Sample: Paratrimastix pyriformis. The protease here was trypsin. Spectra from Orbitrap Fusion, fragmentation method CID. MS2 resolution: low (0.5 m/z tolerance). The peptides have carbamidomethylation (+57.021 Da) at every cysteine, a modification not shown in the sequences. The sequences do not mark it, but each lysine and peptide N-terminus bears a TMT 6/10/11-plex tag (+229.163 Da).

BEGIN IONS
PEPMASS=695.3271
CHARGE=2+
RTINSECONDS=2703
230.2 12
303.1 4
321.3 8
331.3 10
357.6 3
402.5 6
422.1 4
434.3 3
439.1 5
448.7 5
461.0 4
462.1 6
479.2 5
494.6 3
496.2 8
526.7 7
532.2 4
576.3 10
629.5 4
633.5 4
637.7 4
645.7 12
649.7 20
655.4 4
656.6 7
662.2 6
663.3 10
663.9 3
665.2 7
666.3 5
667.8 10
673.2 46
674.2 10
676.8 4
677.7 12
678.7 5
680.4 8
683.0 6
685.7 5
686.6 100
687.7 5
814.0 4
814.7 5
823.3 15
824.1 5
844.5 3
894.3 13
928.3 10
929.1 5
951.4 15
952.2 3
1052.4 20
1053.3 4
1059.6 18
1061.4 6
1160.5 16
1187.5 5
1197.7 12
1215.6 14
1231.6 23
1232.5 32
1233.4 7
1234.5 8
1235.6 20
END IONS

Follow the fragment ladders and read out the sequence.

With a charge of 2+, the precursor at m/z 695.3271 amounts to 1388.640 Da as a neutral molecule.

y ions read from the C-terminal end; the starting point is water plus a proton (19.018):
y ion 439.1: +420.1 = a gap of unknown composition
y ion 496.2: +57.1 = G
y ion 928.3: +432.1 = a gap of unknown composition
Intact peptide (MH+) less the final y ion: 461.3 = a gap, perhaps M + T, after taking off the terminal +229.16

b series, reading in from the N-terminus, initial value a proton (1.007):
b1 331.3: +330.3 = T with the terminal +229.16
b2 462.1: +130.8 = M
b3 576.3: +114.2 = N
b4 663.3: +87.0 = S
b5 823.3: +160.0 = C(+57.02)
b6 894.3: +71.0 = A
b7 951.4: +57.1 = G
b8 1052.4: +101.0 = T
b9 1215.6: +163.2 = Y
From the last b ion to the whole peptide (MH+, less water): 156.0 = R

It matches TMNSCAGTYR, which is 1388.638 Da by calculation.

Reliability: confident
Annotated peaks: 686.6 = parent-H2O++, 1052.4 = b(8), 951.4 = b(7), 823.3 = b(5), 1215.6 = b(9), 894.3 = b(6), 331.3 = b(1), 928.3 = y(8), 576.3 = b(3), 663.3 = b(4), 496.2 = y(4), 462.1 = b(2), 479.2 = y(4)-NH3, 439.1 = y(3), 824.1 = b(5) isotope, 1187.5 = a(9), 422.1 = y(3)-NH3, 303.1 = a(1), 1053.3 = b(8) isotope, 434.3 = a(2)